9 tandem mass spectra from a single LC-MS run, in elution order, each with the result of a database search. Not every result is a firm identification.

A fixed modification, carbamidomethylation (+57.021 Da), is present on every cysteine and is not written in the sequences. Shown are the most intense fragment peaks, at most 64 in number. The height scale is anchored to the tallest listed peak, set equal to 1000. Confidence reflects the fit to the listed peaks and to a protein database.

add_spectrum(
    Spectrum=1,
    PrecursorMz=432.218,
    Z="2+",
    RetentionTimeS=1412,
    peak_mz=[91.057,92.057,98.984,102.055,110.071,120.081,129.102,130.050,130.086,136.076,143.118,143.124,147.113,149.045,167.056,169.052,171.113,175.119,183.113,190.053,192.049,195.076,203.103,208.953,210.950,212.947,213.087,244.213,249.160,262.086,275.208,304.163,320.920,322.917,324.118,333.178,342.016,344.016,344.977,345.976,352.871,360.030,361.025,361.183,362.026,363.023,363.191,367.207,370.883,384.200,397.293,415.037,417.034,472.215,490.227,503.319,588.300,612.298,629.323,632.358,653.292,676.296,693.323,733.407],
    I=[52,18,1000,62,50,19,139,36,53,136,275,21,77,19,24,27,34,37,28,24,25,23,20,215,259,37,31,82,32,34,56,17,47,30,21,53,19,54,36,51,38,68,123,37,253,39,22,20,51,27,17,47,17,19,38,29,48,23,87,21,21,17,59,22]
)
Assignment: GLNM[Oxidation]VGEK [very weak]
Identified fragments: 102.055 imm(E), 129.102 y1-H2O, 130.086 y1-NH3, 143.118 a2, 147.113 y1, 171.113 b2, 333.178 y3, 629.323 y6-CH4SO, 676.296 y6-NH3, 693.323 y6

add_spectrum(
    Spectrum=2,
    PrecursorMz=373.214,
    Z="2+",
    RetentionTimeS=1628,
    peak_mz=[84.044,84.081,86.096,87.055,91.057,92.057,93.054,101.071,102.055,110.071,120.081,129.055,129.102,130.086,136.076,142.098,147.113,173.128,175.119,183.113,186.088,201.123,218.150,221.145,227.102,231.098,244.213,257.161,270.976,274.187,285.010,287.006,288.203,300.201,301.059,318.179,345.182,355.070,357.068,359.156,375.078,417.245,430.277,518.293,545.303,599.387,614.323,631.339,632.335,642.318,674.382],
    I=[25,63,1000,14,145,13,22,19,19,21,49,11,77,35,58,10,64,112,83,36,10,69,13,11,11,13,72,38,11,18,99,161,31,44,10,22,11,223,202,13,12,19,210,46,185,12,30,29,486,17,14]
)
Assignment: ISDGVVR [strong]
Identified fragments: 86.096 imm(L/I), 173.128 a2, 175.119 y1, 183.113 b2-H2O, 201.123 b2, 257.161 y2-NH3, 274.187 y2, 359.156 int. SDGV, 430.277 y4, 545.303 y5, 614.323 y6-H2O, 632.335 y6

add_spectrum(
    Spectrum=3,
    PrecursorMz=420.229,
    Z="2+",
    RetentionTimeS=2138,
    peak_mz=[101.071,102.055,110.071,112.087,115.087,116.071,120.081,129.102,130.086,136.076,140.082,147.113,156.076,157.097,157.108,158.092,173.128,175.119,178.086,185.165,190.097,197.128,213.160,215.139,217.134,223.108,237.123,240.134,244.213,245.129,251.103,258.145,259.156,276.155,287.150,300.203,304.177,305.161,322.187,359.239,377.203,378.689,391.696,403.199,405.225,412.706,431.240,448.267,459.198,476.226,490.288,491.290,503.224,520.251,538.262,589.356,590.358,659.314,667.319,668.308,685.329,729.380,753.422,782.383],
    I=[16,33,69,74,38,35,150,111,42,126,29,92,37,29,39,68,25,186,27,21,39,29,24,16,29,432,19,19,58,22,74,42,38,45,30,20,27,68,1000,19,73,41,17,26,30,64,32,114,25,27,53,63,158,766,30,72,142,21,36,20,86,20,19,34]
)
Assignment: SYVLTEK [strong]
Identified fragments: 102.055 imm(E), 129.102 y1-H2O, 130.086 y1-NH3, 136.076 imm(Y), 147.113 y1, 223.108 a2, 251.103 b2, 258.145 y2-H2O, 276.155 y2, 377.203 y3, 490.288 y4, 589.356 y5

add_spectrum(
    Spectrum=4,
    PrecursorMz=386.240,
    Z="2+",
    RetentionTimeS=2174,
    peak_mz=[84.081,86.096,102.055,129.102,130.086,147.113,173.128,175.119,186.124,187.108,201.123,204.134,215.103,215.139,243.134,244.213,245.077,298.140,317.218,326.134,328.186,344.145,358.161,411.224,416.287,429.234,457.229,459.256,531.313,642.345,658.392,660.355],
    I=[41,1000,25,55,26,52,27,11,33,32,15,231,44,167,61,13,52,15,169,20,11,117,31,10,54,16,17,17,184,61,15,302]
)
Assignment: LNNIGIK [very weak] or LMPLLGK [very weak]
Different peptides fit this precursor.
Identified fragments for the leading candidate: 84.081 imm(K-NH3), 86.096 imm(L/I), 129.102 y1-H2O, 130.086 y1-NH3, 147.113 y1, 317.218 y3, 658.392 y6
Apparently also in the isolation window: IEDVIGK (2+), giving 204.134 y2, 243.134 b2, 358.161 b3, 416.287 y4, 457.229 b4, 531.313 y5, 660.355 y6

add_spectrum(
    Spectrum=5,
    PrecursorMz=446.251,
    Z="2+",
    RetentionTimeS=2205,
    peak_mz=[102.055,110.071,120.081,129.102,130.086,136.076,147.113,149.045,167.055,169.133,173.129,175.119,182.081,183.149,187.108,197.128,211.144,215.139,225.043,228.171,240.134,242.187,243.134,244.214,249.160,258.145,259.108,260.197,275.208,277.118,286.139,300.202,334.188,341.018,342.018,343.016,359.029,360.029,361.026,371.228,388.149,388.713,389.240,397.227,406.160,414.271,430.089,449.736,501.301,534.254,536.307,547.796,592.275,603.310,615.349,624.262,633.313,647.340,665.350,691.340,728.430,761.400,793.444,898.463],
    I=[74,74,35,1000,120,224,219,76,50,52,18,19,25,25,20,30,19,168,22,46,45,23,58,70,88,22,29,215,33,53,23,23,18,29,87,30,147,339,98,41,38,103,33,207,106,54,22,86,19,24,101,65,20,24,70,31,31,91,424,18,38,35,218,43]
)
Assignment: YLNSPGIK [strong]
Identified fragments: 129.102 y1-H2O, 130.086 y1-NH3, 136.076 imm(Y), 147.113 y1, 242.187 y2-H2O, 249.160 a2, 260.197 y2, 414.271 y4, 501.301 y5, 615.349 y6, 728.430 y7
Apparently also in the isolation window: VKEFELK (2+), giving 228.171 b2, 389.240 y3, 536.307 y4, 665.350 y5, 793.444 y6

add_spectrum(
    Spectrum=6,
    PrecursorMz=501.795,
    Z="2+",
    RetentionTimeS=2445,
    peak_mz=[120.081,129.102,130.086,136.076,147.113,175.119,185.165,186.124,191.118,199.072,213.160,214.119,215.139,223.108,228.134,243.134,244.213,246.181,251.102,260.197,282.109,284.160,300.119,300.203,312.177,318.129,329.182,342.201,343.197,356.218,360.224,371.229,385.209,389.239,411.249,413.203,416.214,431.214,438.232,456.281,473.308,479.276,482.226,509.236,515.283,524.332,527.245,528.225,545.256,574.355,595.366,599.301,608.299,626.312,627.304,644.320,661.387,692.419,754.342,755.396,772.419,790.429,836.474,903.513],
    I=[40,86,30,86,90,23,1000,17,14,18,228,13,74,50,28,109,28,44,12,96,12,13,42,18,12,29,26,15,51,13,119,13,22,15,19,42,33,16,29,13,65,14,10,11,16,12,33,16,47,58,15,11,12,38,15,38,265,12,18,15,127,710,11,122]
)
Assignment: not identified
Part of the spectrum fits: EEYDESGPAIVHR (3+), giving 175.119 y1, 312.177 y2, 411.249 y3, 524.332 y4, 595.366 y5, 692.419 y6, 836.474 y8

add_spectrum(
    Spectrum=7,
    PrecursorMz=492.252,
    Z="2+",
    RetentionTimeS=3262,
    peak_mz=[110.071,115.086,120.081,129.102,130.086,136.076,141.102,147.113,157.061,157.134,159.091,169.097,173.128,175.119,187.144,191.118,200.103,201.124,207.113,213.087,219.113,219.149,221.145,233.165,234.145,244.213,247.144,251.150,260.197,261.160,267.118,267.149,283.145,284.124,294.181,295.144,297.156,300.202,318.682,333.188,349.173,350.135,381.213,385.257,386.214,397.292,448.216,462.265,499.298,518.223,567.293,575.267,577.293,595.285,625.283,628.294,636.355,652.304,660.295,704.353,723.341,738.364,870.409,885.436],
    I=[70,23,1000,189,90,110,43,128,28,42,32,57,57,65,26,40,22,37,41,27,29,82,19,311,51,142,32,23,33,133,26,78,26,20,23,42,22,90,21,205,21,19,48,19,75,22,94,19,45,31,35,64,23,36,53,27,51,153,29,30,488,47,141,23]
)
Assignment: no confident match

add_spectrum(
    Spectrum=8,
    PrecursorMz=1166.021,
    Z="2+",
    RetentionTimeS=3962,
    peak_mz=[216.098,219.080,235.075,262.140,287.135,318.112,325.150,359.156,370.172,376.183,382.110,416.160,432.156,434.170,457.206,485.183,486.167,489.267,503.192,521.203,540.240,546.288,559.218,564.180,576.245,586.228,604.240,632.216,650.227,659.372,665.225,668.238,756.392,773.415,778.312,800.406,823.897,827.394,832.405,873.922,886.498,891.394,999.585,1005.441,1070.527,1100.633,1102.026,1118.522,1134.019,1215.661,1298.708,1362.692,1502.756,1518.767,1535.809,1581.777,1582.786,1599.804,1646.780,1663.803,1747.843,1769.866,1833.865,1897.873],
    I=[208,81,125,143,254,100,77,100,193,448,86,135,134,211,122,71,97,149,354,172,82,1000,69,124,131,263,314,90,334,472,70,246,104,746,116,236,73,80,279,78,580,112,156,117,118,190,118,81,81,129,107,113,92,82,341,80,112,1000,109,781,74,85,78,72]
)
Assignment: unknown

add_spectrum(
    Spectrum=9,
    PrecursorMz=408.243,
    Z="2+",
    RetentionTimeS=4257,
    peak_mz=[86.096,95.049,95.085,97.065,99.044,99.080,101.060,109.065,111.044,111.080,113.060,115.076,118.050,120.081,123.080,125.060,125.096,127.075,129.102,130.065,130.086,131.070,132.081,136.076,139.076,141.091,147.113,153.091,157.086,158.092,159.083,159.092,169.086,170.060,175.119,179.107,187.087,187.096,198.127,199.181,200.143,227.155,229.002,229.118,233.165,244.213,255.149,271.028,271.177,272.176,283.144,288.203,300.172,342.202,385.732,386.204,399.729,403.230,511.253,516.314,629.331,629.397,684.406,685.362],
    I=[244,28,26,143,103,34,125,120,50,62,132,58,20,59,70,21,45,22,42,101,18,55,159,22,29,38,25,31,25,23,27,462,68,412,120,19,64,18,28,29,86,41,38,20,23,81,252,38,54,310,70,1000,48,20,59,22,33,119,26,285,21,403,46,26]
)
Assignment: WINAALK [very weak]
Identified fragments: 86.096 imm(L/I), 129.102 y1-H2O, 130.086 y1-NH3, 147.113 y1, 159.092 imm(W), 272.176 a2, 300.172 b2, 399.729 p-NH3++, 516.314 y5, 629.397 y6

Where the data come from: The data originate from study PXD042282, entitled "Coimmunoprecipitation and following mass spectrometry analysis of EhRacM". Sampled organism(s): Entamoeba histolytica HM-1:IMSS. Sample conditions: strain: HM-1:IMSS; material: trophozoites; genotype: HA-EhRacM overexpression; treatment: DSP crosslinking; medium: BIS medium; extract: anti-HA co-immunoprecipitation eluate. The digest was prepared with trypsin. What were the spectra measured on? Orbitrap Fusion Lumos.